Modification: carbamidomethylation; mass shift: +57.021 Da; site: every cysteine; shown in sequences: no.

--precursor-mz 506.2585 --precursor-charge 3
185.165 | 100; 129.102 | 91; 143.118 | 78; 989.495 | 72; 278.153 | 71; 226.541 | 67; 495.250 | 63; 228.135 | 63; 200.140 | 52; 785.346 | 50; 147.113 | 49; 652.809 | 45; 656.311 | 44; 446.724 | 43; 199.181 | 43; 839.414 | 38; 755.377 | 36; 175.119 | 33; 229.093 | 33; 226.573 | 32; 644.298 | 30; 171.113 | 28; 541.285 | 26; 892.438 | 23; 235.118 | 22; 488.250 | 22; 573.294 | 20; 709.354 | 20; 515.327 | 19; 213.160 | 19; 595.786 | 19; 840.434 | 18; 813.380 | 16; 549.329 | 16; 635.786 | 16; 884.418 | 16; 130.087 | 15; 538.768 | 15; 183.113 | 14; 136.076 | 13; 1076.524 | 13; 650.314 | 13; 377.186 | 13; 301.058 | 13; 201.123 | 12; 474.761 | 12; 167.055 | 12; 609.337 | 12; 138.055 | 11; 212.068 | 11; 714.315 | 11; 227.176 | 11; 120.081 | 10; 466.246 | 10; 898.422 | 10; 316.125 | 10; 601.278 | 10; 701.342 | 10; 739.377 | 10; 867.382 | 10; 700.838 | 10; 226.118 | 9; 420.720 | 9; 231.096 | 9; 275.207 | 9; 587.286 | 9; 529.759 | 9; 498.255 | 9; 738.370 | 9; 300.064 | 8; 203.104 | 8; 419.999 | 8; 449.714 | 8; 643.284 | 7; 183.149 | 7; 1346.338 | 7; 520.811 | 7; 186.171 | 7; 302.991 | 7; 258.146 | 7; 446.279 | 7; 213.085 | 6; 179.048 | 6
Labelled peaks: 175.119 y1 +R, 541.285 y4 +QHT, 656.311 y5 +D, 755.377 y6 +V, 892.438 y7 +H, 446.724 y7^2+, 989.495 y8 +P, 495.250 y8^2+, 1076.524 y9 +S, 538.768 y9^2+, 595.786 y10^2+ +N, 652.809 y11^2+ +N, 709.354 y12^2+ +L, 213.160 b2 +VL, 529.759 y9-H2O^2+, 644.298 y11-NH3^2+, 700.838 y12-NH3^2+, 185.165 a2, 316.125 internal NNS, 186.171 a2 13C, 701.342 y12-NH3^2+ 13C
Putative peptide: VLNNSPHVDQHTR
Conf.: 0.99
Elemental formula: C63H101N23O21; Error: -0.4 ppm; Backbone bonds with an ion: 10 of 12; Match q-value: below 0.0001; Order not shown by the fragments: Q10-T12

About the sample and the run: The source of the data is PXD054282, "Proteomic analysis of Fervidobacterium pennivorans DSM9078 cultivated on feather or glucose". The sample is from Fervidobacterium pennivorans DSM 9078. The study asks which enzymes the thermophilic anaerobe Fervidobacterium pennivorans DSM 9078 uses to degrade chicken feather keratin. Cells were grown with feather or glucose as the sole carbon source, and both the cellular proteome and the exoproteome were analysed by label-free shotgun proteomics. The sample: strain: DSM 9078; genome: CP003260. The protease here was trypsin. The mass spectrometer used for acquisition was Orbitrap Exploris 480.